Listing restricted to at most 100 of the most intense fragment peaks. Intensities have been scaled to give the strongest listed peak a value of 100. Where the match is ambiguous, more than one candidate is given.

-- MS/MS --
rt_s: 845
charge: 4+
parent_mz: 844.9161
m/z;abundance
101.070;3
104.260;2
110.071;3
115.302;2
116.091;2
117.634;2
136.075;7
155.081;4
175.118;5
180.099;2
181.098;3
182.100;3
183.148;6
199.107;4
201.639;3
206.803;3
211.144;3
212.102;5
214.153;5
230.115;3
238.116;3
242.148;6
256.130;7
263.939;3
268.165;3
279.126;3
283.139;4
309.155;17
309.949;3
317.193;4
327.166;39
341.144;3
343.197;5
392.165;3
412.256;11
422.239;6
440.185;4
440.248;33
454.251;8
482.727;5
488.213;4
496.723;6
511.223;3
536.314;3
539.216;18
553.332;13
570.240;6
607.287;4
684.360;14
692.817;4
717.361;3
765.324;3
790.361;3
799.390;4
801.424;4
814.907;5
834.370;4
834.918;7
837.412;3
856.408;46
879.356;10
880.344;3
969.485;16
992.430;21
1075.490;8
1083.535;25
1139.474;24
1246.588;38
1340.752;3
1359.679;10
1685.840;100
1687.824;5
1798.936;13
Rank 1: GQSHEPENLM[Oxidation]PTQIIPGTALYNIGDMVHAAR (prob. 0.99)
Modifications: oxidation on M10
Theoretical neutral mass: 3375.6340 Da
Precursor error: +0.4 ppm
Explained intensity: 84%
Bond coverage: 16 of 30
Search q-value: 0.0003
Observed mass: 3375.635 Da
Stretches of unproven order: G1-E5, P6-N8, P11-I14, P16-A19, M26-V27
Peak identities: 101.07 [imm Q], 110.07 [imm H], 136.08 [imm Y], 155.08 [int(PG)], 175.12 [y_1], 181.10 [int(PT-H2O)], 183.15 [int(IP-CO)], 199.11 [int(PT)], 211.14 [int(IP)], 212.10 [int(TQ-H2O)], 214.15 [int(QI-CO)], 230.12 [int(TQ)], 238.12 [int(PGT-H2O)], 242.15 [int(QI)], 256.13 [int(PGT)], 268.17 [int(IPG)], 309.16 [int(PTQ-H2O)], 317.19 [y_3], 327.17 [int(PTQ)], 341.14 [int(PEN)], 343.20 [int(TQI)], 392.17 [b_4-H2O], 440.19 [b_8++], 440.25 [int(PTQI)], 454.25 [y_4], 488.21 [b_9-NH3++], 496.72 [b_9++], 511.22 [a_5], 539.22 [b_5], 553.33 [int(PTQII)], 570.24 [b_10++], 684.36 [y_6], 799.39 [y_7], 834.92 [y_16-NH3++], 856.41 [y_8], 879.36 [b_8], 969.49 [y_9], 992.43 [b_9], 1083.54 [y_10], 1139.47 [b_10], 1246.59 [y_11], 1359.68 [y_12], 1685.84 [y_16], 1798.94 [y_17]

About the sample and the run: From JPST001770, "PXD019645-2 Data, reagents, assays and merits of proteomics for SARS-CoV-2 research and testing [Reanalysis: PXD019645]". Proteins were proteolysed with trypsin. MS instrument: Orbitrap Fusion Lumos.